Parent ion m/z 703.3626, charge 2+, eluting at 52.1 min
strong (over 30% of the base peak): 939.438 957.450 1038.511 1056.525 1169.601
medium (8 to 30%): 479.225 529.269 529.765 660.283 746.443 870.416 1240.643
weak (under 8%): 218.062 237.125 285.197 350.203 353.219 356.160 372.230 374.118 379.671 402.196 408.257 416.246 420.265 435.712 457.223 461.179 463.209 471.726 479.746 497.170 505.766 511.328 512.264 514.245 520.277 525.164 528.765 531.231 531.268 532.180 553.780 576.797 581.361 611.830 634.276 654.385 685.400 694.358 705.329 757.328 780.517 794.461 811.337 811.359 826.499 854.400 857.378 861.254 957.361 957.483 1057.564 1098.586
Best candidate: KASDEEPLSVLAF
Confidence: 99%
Modifications: none; Chemical formula: C63H100N14O22; Calculated mass: 1404.7137 Da; Precursor mass error: -2.1 ppm; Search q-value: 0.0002; Precursor neutral mass: 1404.711 Da; Order not shown by the fragments: K1-D4
Annotated peaks: b10-H2O (1038.511), b11 (1169.601), b9-H2O (939.438), b10 (1056.525), b9 (957.450), b6 (660.283), b12 (1240.643), b9++ (479.225), y7 (746.443), b8 (870.416), b8++ (435.712), int DEE (374.118), y2 (237.125), int PLSVLA (581.361), b10++ (528.765), b4 (402.196), b12-H2O++ (611.830), b5 (531.231), b11-NH3++ (576.797), y3 (350.203), prec-H2O++ (694.358), b7 (757.328)

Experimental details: Biological source: Caulobacter vibrioides NA1000. Experimental condition: strain: NA1000; medium: PYE. Cleaved with trypsin. For these measurements the instrument was timsTOF Pro.